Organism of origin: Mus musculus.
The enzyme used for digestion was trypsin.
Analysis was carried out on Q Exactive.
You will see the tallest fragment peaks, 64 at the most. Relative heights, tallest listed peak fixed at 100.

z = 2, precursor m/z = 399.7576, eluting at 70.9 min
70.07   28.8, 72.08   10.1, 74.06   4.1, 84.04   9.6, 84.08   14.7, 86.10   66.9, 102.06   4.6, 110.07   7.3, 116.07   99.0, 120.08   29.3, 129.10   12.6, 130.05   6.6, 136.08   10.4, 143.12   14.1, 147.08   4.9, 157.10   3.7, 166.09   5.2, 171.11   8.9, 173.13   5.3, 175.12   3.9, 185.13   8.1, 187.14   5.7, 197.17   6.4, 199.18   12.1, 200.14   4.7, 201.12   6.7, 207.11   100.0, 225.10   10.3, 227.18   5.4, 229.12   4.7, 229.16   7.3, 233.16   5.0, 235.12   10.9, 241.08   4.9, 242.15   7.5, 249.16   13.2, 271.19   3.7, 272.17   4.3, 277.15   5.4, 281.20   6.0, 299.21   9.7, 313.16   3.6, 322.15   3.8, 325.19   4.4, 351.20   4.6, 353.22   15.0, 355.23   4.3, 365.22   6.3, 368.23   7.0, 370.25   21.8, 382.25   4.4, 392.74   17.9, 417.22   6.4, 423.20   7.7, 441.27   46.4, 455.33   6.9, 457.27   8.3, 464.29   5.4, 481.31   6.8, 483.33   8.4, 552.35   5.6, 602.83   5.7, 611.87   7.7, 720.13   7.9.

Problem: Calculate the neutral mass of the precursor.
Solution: 797.501 Da, found by subtracting 1.00728 from the m/z and multiplying the difference by 2.

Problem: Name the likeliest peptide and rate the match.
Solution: KAVAISLP [99%]

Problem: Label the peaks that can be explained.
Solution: 116.07 -> y(1), 86.10 -> imm L/I, 70.07 -> imm P, 370.25 -> b(4), 353.22 -> b(4)-NH3, 84.08 -> imm K-NH3, 72.08 -> imm V, 299.21 -> b(3), 483.33 -> b(5), 242.15 -> internal AVA, 229.16 -> y(2), 281.20 -> b(3)-H2O, 552.35 -> b(6)-H2O, 233.16 -> b(5)-H2O++, 200.14 -> b(2)

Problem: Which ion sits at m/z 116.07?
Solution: m/z 116.07 = y(1); the last residue (P), charge 1+.

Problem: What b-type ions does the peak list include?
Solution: b2, b3, b4 and b5.

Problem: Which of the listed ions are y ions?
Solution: y1 and y2.